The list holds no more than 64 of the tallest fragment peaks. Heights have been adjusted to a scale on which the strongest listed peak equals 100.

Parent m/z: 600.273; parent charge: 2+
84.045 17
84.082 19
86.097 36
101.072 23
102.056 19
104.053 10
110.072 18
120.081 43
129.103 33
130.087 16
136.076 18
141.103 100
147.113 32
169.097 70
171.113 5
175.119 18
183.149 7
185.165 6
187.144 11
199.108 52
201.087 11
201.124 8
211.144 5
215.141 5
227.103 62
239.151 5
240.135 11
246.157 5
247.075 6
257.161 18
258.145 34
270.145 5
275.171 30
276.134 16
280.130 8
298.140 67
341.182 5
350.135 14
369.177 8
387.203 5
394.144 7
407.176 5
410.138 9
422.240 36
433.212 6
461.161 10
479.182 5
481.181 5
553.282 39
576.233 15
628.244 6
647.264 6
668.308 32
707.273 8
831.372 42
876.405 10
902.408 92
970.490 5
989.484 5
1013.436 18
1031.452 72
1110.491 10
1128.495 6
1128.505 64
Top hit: APEAYDMFQK
Probability correct: 0.99
Mods: none; Theoretical neutral mass: 1198.5329 Da; Matched intensity: 85%; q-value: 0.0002; Protein match: Formaldehyde dismutase (fdm1, A0ABY3YVS7); Position in protein: 375-384; Organism: Streptomyces rimosus; Stretches of unproven order: none
Identified fragments: 141.103 a2+, 902.408 y7+, 1031.452 y8+, 169.097 b2+, 298.140 b3+, 1128.505 y9+, 227.103 PE internal, 199.108 PE-CO internal, 120.081 immonium F, 831.372 y6+, 553.282 y4+, 422.240 y3+, 258.145 y2-NH3+, 129.103 y1-H2O+, 668.308 y5+, 147.113 y1+, 275.171 y2+, 101.072 immonium Q, 84.082 immonium K-NH3, 102.056 immonium E, 136.076 immonium Y, 1013.436 y8-H2O+, 257.161 y2-H2O+, 84.045 immonium E-H2O, 276.134 FQ internal, 130.087 y1-NH3+, 576.233 PEAYD internal, 350.135 AYD internal, 201.087 EA internal, 1110.491 y9-H2O+, 104.053 immonium M, 410.138 YDM internal, 280.130 b3-H2O+, 369.177 b4+, 707.273 PEAYDM internal, 394.144 DMF internal, 247.075 DM internal, 647.264 b6+, 407.176 MFQ internal, 341.182 a4+, 270.145 a3+

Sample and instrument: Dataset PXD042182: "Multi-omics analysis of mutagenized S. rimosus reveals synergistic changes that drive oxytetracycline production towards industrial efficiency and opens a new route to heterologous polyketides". The sample material stems from Streptomyces rimosus subsp. rimosus. Recorded for this sample: material: cells. The protease used was trypsin. Instrument of acquisition: Q Exactive HF. Peaks come from MaxQuant's processed lists, in which most multiply charged fragments are given as 1+.